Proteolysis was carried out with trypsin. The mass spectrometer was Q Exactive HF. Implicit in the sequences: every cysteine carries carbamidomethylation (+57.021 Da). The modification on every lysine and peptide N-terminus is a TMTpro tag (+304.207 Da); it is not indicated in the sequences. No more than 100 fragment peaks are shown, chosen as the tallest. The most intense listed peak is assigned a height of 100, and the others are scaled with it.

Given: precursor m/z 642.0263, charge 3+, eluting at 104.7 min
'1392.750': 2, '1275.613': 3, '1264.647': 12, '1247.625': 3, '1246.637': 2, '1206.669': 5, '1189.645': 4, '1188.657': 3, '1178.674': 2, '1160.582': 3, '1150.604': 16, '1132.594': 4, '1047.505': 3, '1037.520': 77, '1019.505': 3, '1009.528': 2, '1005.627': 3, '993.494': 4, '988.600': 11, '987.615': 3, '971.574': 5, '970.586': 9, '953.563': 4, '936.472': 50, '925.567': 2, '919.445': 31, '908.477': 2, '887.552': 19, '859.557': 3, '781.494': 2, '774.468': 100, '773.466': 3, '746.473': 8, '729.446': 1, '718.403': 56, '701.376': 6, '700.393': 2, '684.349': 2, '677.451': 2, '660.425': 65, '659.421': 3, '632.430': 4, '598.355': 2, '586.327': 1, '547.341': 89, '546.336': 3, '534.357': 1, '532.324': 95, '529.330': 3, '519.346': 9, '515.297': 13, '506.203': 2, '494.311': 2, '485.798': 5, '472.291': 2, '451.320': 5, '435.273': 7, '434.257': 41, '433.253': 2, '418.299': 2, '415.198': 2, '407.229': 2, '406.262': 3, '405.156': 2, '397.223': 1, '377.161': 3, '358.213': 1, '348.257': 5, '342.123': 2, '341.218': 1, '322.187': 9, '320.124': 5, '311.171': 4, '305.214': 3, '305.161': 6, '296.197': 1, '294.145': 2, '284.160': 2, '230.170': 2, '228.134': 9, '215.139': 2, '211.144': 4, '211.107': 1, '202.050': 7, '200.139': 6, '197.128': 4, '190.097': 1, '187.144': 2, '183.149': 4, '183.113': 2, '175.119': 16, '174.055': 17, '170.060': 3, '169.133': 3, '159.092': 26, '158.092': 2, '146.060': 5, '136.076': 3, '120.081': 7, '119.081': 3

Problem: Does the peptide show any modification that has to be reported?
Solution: Yes, record dioxidation on W7.

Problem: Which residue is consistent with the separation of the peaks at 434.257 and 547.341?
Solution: Observed difference: 113.084. Matching residue: leucine or isoleucine (L/I). Residue mass: 113.084.

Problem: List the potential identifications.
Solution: EILNLTW[Dioxidation]WPLFR (confidence 90%)

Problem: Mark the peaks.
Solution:
imm. F	120.081
y1-NH3	158.092
imm. W	159.092
y1	175.119
int. PL-CO	183.149
int. LT-CO	187.144
int. LT-H2O	197.128
int. LN-CO	200.139
int. PL	211.144
int. LT	215.139
int. LN	228.134
y2-NH3	305.161
intact tag	305.214
int. TW[Dioxidation]	320.124
y2	322.187
int. ILN	341.218
int. PLF	358.213
int. W[Dioxidation]W-CO	377.161
int. WPL	397.223
int. W[Dioxidation]W	405.156
a1	406.262
b1	434.257
y3	435.273
int. TW[Dioxidation]W	506.203
y4-NH3	515.297
a2	519.346
b2-H2O	529.330
y4	532.324
b2	547.341
a3	632.430
b3	660.425
y5-NH3	701.376
y5	718.403
a4	746.473
b4	774.468
a5	859.557
b5	887.552
y6-NH3	919.445
y6	936.472
b6-H2O	970.586
b6-NH3	971.574
b6	988.600
y7-H2O	1019.505
y7	1037.520
y8-H2O	1132.594
y8	1150.604
a7	1178.674
b7-H2O	1188.657
b7-NH3	1189.645
b7	1206.669
y9-H2O	1246.637
y9-NH3	1247.625
y9	1264.647
b8	1392.750

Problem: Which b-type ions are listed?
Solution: b1, b2, b3, b4, b5, b6, b7 and b8.